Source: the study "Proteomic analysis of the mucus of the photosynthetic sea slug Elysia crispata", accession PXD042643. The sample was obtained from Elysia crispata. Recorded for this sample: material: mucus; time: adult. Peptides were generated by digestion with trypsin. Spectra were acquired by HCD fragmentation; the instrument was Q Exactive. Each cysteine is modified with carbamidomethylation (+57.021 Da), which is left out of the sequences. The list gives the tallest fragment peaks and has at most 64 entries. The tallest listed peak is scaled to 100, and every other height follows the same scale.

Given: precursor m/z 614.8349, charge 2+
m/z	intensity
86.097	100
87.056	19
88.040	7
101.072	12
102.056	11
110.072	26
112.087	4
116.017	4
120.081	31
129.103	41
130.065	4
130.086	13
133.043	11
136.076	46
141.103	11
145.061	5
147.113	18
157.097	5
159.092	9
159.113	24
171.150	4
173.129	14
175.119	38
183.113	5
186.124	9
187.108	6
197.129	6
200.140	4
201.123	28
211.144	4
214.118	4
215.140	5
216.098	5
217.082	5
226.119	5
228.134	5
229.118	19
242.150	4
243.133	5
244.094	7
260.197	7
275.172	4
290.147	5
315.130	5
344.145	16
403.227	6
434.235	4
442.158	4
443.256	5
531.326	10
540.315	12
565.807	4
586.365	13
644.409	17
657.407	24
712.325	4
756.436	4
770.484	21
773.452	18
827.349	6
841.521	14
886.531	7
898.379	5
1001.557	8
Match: SGNEALALNLAR
Reliability: 99%
Competing matches: none
Elemental formula: C51H89N17O18 | Calculated mass: 1227.6571 Da | Precursor error: -1.5 ppm | Bond coverage: 6 of 11 | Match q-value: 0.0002 | Protein: Dolichyl-diphosphooligosaccharide--protein glycosyltransferase 48 kDa subunit (RRG08_023381, A0AAE1BEE9) | Protein positions: 263-274 | Neutral mass: 1227.655 Da
Fragment ions:
86.097	100	Imm-L/I
87.056	19	Imm-N
88.040	7	unknown
101.072	12	unknown
102.056	11	Imm-E
110.072	26	unknown
112.087	4	Imm-R-NH3
116.017	4	unknown
120.081	31	unknown
129.103	41	unknown
130.065	4	unknown
130.086	13	unknown
133.043	11	unknown
136.076	46	unknown
141.103	11	unknown
145.061	5	b2+
147.113	18	unknown
157.097	5	unknown
159.092	9	unknown
159.113	24	unknown
171.150	4	unknown
173.129	14	unknown
175.119	38	y1+
183.113	5	unknown
186.124	9	unknown
187.108	6	unknown
197.129	6	unknown
200.140	4	unknown
201.123	28	unknown
211.144	4	unknown
214.118	4	unknown
215.140	5	unknown
216.098	5	unknown
217.082	5	unknown
226.119	5	unknown
228.134	5	unknown
229.118	19	unknown
242.150	4	unknown
243.133	5	unknown
244.094	7	unknown
260.197	7	unknown
275.172	4	unknown
290.147	5	unknown
315.130	5	internal NEA
344.145	16	unknown
403.227	6	unknown
434.235	4	unknown
442.158	4	b5-NH3+
443.256	5	unknown
531.326	10	unknown
540.315	12	unknown
565.807	4	unknown
586.365	13	y5+
644.409	17	unknown
657.407	24	y6+
712.325	4	unknown
756.436	4	unknown
770.484	21	y7+
773.452	18	unknown
827.349	6	unknown
841.521	14	y8+
886.531	7	unknown
898.379	5	unknown
1001.557	8	unknown